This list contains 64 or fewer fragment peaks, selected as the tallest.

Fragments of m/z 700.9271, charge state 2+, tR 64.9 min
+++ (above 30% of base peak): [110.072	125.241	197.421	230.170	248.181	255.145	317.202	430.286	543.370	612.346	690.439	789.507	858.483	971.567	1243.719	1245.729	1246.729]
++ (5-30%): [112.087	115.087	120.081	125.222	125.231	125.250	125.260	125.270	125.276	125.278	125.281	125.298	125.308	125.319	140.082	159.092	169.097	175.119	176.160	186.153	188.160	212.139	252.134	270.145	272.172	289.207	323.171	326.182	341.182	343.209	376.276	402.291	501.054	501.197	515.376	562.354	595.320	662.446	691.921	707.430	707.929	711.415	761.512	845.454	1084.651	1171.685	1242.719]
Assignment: [TMT6plex]-SILFVPATAPR
Confidence: 99%
Competing matches: none in contention
Modified residues: a TMT 6/10/11-plex tag on the N-terminus; Elemental formula: C63[13C]4H110N15[15N]O16; Monoisotopic mass: 1399.8390 Da; Intensity explained: 58%; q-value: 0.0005
Labelled peaks:
b(5) 789.507
b(4) 690.439
tag ion 230.170
b(3) 543.370
y(2)-NH3 255.145
b(1) 317.202
y(6) 612.346
b(2) 430.286
y(9) 971.567
y(8) 858.483
y(10) 1084.651
a(2) 402.291
y(7) 711.415
internal PAT-H2O 252.134
a(1) 289.207
y(2) 272.172
y(1) 175.119
a(4) 662.446
y(6)-NH3 595.320
imm F 120.081
internal PAT 270.145
y(3) 343.209
parent-H2O 2+ 691.921
y(3)-NH3 326.182
internal PATA 341.182
internal PA 169.097
a(3) 515.376
a(5) 761.512
imm R-NH3 112.087

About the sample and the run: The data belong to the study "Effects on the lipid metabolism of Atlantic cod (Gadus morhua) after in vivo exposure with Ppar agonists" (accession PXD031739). Taxonomy: Gadus morhua. Juvenile male Atlantic cod were injected with the Ppar agonists WY-14,643 or GW501516 at low and high dose, or with solvent control. Liver proteomics with TMT 10-plex labelling was used to study effects on lipid metabolism. The sample: material: liver. Enzyme: trypsin. The mass spectrometer used was Q Exactive, with HCD as the fragmentation method.